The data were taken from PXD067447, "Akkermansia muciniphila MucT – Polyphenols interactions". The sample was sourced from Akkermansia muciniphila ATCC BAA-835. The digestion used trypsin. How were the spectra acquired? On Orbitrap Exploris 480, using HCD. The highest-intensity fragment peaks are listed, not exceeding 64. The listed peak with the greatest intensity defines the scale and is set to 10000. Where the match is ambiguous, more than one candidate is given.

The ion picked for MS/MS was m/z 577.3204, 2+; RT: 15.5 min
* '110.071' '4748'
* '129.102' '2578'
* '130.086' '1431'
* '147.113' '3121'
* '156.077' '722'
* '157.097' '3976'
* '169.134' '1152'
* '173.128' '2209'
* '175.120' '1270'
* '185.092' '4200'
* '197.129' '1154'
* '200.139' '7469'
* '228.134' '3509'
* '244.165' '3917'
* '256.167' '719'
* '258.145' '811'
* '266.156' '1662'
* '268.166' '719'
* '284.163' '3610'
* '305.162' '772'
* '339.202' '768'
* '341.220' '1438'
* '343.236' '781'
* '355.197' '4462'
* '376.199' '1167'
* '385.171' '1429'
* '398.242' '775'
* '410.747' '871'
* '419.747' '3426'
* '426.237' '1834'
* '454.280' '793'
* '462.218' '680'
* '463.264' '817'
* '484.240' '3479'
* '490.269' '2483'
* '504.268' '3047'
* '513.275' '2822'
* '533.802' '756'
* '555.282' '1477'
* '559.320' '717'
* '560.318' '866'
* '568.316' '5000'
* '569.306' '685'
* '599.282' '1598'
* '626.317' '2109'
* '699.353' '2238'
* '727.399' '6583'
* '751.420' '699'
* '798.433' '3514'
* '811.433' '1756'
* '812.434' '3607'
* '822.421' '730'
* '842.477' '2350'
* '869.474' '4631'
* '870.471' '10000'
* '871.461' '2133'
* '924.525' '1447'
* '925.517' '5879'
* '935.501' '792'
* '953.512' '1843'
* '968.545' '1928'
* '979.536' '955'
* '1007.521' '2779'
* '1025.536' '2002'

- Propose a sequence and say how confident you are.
  SLDLRDGIHK
Conf.: 0.95

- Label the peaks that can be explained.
  147.11 [y1] | 454.28 [y4] | 569.31 [y5] | 419.75 [y7++] | 953.51 [y8] | 533.80 [y9++] | 870.47 [b8] | 1007.52 [b9] | 504.27 [b9++] | 129.10 [y1-H2O] | 130.09 [y1-NH3] | 410.75 [y7-H2O++] | 935.50 [y8-H2O] | 284.16 [b5-H2O++] | 173.13 [a2] | 842.48 [a8] | 979.54 [a9] | 568.32 [p-H2O++] | 110.07 [H immonium]
Probably co-isolated: SPVAAPESAVPK/2 at m/z 576.82, with 185.09 [b2] | 244.17 [y2] | 343.24 [y3] | 355.20 [b4] | 426.24 [b5] | 727.40 [y7] | 798.43 [y8] | 869.47 [y9] | 968.55 [y10]